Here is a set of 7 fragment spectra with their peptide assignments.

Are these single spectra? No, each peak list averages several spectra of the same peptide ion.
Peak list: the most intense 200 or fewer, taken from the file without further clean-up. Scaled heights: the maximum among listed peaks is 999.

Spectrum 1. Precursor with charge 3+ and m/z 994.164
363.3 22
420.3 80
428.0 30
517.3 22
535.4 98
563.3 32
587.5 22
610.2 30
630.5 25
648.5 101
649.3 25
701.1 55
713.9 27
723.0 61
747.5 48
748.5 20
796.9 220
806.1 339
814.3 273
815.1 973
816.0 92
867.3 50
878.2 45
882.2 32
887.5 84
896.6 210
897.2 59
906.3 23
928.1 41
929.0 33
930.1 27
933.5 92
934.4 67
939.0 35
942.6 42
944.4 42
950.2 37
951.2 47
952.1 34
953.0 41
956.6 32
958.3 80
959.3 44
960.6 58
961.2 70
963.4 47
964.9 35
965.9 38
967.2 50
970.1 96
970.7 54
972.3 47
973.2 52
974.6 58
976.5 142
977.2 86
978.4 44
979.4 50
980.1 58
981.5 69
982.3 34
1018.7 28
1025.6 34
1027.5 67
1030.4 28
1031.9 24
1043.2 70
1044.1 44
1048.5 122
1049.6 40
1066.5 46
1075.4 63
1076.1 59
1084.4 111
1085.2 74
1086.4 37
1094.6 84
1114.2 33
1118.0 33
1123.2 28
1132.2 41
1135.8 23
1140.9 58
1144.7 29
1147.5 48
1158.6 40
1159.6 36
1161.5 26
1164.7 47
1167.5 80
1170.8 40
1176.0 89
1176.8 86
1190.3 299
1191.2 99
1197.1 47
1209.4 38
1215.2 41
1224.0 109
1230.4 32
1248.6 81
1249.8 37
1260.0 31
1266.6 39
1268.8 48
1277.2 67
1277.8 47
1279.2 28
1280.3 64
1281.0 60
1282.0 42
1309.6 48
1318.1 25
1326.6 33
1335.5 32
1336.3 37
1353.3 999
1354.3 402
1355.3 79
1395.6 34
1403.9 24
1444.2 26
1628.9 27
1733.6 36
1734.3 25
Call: (ac)-ATLVC(cam)LINDFYPSPVTVDWVIDGSTR
Match probability: 0.99
Monoisotopic mass: 2979.4688 Da
Source protein: Ig lambda chain C region (P20763)
Location: 24-49
Organism: Gallus gallus
Labelled peaks: 1353.3 [b24^2+], 815.1 [y15^2+], 806.1 [y15-H2O^2+], 896.6 [y16^2+], 1048.5 [y9], 1084.4 [y19^2+], 1224.0 [b21^2+], 648.5 [y6], 535.4 [y5], 970.1 [y17^2+], 933.5 [y8], 887.5 [y16-H2O^2+], 1248.6 [y11], 420.3 [y4], 1167.5 [b20^2+], 934.4 [y8 13C], 723.0 [y13^2+], 1147.5 [y10], 747.5 [y7], 1277.8 [y22^2+], 1049.6 [y9 13C], 1628.9 [y15], 517.3 [y5-H2O], 363.3 [y3], 748.5 [y7 13C]

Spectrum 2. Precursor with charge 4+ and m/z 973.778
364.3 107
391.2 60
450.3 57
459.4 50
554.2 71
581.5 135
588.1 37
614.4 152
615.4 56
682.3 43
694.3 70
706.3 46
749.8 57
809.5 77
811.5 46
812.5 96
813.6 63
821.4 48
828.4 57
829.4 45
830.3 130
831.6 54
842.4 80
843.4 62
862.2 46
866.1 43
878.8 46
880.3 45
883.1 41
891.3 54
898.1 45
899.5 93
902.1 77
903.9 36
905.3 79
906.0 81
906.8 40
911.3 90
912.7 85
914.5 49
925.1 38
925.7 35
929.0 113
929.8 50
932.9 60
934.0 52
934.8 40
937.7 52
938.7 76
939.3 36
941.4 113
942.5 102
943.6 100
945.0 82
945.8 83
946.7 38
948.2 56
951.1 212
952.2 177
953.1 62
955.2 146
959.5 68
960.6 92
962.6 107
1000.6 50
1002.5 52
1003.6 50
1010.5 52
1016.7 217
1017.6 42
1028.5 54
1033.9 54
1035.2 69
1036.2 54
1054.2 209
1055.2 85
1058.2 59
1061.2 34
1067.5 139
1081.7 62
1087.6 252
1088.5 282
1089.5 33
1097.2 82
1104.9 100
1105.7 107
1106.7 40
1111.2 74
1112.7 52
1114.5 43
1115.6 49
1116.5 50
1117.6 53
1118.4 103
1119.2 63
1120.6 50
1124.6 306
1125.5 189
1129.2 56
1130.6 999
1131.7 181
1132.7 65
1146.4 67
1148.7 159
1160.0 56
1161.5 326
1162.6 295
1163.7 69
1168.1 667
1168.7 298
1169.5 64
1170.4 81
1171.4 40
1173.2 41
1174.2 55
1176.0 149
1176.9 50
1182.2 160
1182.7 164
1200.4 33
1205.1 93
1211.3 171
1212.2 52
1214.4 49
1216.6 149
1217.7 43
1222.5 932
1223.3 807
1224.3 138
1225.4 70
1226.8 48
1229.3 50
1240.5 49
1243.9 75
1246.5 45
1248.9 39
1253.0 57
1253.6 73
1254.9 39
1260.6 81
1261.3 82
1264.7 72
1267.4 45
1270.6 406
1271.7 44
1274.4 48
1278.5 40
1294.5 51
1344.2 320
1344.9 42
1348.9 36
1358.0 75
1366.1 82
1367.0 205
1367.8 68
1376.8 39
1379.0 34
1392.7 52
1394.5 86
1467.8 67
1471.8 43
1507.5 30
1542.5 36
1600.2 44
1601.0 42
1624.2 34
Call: LNYIQTLLTVSLTLHLLQADEHTLPIAADLMTSSR
Match probability: 0.99
Monoisotopic mass: 3891.0816 Da
Source protein: Vitellogenin-2 (VTG2, P02845)
Location: 390-424
Organism: Gallus gallus
Labelled peaks: 1130.6 [y31^3+], 1222.5 [y33^3+], 1168.1 [y32^3+], 1161.5 [y11], 1162.6 [y11 13C], 1054.2 [y29^3+], 1211.3 [b33^3+], 614.4 [b5-H2O], 581.5 [y11^2+ or y5], 1104.9 [b30^3+], 911.3 [b24^3+], 912.7 [b16^2+], 945.0 [y26^3+], 1366.1 [b24^2+], 1260.6 [y34^3+], 809.5 [y7], 694.3 [y6], 959.5 [b8], 391.2 [b3], 450.3 [y4]

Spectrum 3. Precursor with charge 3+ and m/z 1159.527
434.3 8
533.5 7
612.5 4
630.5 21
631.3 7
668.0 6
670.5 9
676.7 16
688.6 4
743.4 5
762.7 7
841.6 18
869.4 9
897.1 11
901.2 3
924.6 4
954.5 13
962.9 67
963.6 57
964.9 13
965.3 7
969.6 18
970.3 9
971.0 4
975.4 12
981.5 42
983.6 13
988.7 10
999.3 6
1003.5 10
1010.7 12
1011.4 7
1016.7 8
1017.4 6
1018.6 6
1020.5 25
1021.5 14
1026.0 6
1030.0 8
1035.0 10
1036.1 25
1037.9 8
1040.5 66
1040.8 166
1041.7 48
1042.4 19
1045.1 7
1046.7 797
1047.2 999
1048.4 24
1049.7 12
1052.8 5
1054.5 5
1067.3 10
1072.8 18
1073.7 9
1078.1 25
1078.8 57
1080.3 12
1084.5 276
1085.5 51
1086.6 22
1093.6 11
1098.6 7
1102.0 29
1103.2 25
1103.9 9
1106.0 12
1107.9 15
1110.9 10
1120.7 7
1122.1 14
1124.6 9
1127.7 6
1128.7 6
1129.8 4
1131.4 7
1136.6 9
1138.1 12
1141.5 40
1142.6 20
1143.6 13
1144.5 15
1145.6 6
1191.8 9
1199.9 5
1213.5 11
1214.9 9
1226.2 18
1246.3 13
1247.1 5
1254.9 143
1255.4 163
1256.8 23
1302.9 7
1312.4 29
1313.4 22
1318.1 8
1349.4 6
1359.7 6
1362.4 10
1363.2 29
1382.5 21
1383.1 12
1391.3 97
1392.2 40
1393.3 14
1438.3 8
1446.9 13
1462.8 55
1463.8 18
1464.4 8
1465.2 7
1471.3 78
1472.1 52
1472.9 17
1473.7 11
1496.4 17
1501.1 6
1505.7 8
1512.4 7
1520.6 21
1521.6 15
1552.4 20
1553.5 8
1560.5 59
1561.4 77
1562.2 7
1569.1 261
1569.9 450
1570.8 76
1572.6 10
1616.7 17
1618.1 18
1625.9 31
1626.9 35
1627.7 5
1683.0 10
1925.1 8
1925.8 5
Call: ILLPVC(cam)GTDGFTYDNEC(cam)GIC(cam)AHNAQHGTEVK
Match probability: 0.99
Monoisotopic mass: 3475.5595 Da
Source protein: Ovoinhibitor (SPINK5, P10184)
Location: 290-320
Organism: Gallus gallus
Labelled peaks: 1046.7 [y28^3+], 1084.5 [y29^3+], 1569.1 [y28^2+], 1040.8 [y28-H2O^3+ or y28-NH3^3+], 1254.9 [y22^2+], 1391.3 [y25^2+], 1471.3 [y26^2+], 962.9 [y17^2+], 1625.9 [y29^2+], 1312.4 [y23^2+], 1102.0 [y19^2+], 1020.5 [y18^2+], 1520.6 [y27^2+]

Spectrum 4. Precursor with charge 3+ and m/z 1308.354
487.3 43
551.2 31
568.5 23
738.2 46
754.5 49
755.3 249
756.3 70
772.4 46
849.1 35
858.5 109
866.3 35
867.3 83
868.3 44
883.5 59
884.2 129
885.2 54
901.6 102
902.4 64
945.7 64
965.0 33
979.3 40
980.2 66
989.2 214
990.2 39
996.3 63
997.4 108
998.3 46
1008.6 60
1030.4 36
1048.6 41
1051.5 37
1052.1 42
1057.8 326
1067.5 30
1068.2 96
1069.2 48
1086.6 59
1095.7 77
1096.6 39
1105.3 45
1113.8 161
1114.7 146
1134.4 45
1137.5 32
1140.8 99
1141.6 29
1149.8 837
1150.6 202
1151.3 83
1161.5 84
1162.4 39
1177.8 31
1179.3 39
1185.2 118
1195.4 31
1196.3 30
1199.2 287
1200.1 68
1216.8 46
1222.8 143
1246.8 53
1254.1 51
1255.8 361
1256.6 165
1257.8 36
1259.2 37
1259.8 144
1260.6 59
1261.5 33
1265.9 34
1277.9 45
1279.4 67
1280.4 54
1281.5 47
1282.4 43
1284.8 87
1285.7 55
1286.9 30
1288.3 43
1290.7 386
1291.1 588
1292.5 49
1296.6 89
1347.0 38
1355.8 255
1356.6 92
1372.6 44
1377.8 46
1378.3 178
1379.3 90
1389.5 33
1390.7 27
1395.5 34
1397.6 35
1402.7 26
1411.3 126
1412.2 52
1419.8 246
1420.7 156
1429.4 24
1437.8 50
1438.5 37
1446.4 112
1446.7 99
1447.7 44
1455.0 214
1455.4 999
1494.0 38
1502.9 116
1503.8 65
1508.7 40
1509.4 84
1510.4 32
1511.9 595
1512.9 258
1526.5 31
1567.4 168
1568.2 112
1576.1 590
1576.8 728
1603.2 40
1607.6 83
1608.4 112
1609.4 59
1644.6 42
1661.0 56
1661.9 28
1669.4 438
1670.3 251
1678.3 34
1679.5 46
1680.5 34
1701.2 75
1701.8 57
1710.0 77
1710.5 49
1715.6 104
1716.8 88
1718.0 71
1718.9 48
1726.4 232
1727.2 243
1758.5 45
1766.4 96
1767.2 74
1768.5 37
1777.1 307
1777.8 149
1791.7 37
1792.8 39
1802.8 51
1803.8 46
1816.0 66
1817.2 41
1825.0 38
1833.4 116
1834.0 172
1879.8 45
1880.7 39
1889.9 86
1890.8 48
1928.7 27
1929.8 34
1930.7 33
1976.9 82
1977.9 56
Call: QELTNWEIAQTVLVALHSSSPTQEVMEEATLIVKK
Match probability: 0.99
Monoisotopic mass: 3922.0398 Da
Source protein: Vitellogenin-1 (VTG1, P87498)
Location: 389-423
Organism: Gallus gallus
Labelled peaks: 1455.4 [y27^2+], 1149.8 [y21^2+], 1511.9 [b27^2+ or y28^2+], 1576.1 [b28^2+ or y29^2+], 1669.4 [y30^2+], 1255.8 [y23^2+], 1057.8 [y19^2+], 1777.1 [y32^2+], 1199.2 [y22^2+], 1355.8 [y25^2+], 755.3 [b6-NH3], 1419.8 [y26^2+], 1726.4 [y31^2+], 989.2 [y18^2+], 1567.4 [b28-H2O^2+ or y29-H2O^2+], 1222.8 [y33^3+], 1185.2 [y32^3+], 1833.4 [y33^2+], 1502.9 [b27-H2O^2+ or y28-H2O^2+], 1446.4 [y27-H2O^2+], 858.5 [y15^2+], 997.4 [b8-NH3], 901.6 [y8], 1140.8 [y21-H2O^2+], 1766.4 [b32-H2O^2+], 1889.9 [y17], 1161.5 [y10], 1151.3 [y31^3+], 1976.9 [y18], 756.3 [b6-NH3 13C], 902.4 [y8 13C], 1977.9 [y18 13C], 1890.8 [y17 13C], 998.3 [b8-NH3 13C], 487.3 [y4], 1162.4 [y10 13C]

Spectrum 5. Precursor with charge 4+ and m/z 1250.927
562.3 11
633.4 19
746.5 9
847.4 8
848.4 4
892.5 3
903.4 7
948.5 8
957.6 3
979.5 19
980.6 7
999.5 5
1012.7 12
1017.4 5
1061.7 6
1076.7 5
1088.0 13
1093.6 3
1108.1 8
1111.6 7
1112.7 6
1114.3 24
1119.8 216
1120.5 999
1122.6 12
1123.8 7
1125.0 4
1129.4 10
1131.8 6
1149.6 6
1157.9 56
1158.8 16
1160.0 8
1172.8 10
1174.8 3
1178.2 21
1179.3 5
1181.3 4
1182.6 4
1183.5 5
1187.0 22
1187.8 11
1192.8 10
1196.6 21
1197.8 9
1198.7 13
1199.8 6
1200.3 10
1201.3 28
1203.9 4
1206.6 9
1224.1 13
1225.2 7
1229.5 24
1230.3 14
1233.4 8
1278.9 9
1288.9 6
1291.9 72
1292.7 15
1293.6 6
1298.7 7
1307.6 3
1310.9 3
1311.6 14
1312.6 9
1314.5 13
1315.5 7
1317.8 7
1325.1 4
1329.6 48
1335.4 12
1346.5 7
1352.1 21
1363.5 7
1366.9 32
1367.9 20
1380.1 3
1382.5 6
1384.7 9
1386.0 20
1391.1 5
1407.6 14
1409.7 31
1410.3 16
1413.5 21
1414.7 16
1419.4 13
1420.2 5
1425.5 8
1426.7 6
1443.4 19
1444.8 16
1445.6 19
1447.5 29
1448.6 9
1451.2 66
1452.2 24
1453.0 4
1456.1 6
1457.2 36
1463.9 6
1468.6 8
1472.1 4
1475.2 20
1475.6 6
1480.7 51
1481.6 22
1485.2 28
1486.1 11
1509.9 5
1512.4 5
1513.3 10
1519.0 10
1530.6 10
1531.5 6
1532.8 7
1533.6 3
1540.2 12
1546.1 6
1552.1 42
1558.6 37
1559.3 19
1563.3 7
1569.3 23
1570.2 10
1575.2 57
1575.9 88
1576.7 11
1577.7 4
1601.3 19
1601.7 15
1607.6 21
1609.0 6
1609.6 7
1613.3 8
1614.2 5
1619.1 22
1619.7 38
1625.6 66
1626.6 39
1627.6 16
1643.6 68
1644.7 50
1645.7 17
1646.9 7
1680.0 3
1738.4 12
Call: TVQGYLIQILADQSLPPEVRMMACAVIFETRPALALITTIANVAMK
Match probability: 0.98
Monoisotopic mass: 4999.6775 Da
Source protein: Vitellogenin-2 (VTG2, P02845)
Location: 532-577
Organism: Gallus gallus
Labelled peaks: 1119.8 [y31^3+], 1329.6 [b24^2+], 1366.9 [y38^3+], 1409.7 [y39^3+], 1229.5 [y34^3+]

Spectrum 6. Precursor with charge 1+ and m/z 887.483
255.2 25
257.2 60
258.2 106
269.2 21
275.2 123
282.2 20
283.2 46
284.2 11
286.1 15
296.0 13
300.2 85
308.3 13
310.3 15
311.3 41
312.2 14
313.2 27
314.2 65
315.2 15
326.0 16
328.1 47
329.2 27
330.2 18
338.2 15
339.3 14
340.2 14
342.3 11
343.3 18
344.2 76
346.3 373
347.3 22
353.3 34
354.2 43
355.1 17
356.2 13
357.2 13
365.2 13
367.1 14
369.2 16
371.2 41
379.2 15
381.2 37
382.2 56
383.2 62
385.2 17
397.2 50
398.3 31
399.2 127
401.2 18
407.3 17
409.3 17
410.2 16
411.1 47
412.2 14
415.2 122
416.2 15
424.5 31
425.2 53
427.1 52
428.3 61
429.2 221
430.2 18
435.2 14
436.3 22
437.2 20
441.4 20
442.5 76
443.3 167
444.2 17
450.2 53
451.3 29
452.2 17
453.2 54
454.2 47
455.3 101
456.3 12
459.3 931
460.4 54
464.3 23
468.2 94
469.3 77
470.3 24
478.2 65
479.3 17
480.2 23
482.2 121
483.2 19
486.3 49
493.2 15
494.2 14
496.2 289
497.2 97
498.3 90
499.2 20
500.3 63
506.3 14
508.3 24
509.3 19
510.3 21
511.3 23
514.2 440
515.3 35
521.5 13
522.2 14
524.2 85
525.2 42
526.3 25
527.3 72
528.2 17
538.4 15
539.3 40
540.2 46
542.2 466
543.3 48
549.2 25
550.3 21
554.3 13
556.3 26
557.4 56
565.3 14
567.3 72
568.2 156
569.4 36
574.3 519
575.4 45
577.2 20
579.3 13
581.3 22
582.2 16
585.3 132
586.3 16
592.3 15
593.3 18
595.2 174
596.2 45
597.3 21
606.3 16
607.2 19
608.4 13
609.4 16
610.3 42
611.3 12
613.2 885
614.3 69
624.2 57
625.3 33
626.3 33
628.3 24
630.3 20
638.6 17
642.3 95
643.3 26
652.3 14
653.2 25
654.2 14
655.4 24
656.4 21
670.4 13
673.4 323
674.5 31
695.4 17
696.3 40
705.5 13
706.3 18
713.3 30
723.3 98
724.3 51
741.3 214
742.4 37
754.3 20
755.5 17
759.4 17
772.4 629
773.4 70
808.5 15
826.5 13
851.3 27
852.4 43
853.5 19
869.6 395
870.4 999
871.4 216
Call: DVVDLAQK
Match probability: 0.99
Monoisotopic mass: 886.4760 Da
Source protein: Albumin (ALB, P19121)
Location: 72-79
Organism: Gallus gallus
Labelled peaks: 870.4 [precursor-NH3], 459.3 [y4], 613.2 [b6], 772.4 [y7], 574.3 [y5], 542.2 [b5], 514.2 [a5], 869.6 [precursor-H2O], 346.3 [y3], 673.4 [y6], 429.2 [b4], 741.3 [b7], 585.3 [a6], 275.2 [y2], 723.3 [b7-H2O], 524.2 [b5-H2O], 773.4 [y7 13C], 614.3 [b6 13C], 460.4 [y4 13C], 724.3 [b7-H2O 13C], 543.3 [b5 13C], 575.4 [y5 13C], 742.4 [b7 13C], 674.5 [y6 13C], 430.2 [b4 13C]

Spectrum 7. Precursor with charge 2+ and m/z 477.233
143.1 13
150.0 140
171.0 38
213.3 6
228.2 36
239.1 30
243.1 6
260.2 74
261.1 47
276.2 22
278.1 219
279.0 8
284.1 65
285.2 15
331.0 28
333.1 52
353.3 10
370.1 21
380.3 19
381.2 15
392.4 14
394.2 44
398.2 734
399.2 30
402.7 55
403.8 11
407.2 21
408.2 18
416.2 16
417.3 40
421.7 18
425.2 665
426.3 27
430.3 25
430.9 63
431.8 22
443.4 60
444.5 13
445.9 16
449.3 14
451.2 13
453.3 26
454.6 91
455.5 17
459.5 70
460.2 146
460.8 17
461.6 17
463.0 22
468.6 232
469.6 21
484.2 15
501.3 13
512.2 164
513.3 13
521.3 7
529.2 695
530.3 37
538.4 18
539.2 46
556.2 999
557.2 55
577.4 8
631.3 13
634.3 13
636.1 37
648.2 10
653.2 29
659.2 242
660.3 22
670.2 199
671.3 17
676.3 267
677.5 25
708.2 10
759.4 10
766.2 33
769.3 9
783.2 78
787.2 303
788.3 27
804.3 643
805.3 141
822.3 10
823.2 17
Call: GILNMFQM
Match probability: 0.99
Monoisotopic mass: 952.4510 Da
Source protein: Vitellogenin-2 (VTG2, P02845)
Location: 135-142
Organism: Gallus gallus
Labelled peaks: 556.2 [y4], 398.2 [b4], 529.2 [b5], 425.2 [y3], 804.3 [b7], 676.3 [b6], 659.2 [b6-NH3], 278.1 [y2], 670.2 [y5], 512.2 [b5-NH3], 805.3 [b7 13C], 150.0 [y1], 783.2 [y6], 284.1 [b3], 557.2 [y4 13C], 539.2 [y4-NH3], 171.0 [b2], 530.3 [b5 13C], 766.2 [y6-NH3], 399.2 [b4 13C], 653.2 [y5-NH3], 426.3 [y3 13C], 660.3 [b6-NH3 13C], 407.2 [y3-H2O], 671.3 [y5 13C], 513.3 [b5-NH3 13C]

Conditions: The sample comes from Gallus gallus. For these spectra the fragmentation method was CID. Fragment tolerance: 0.5 m/z.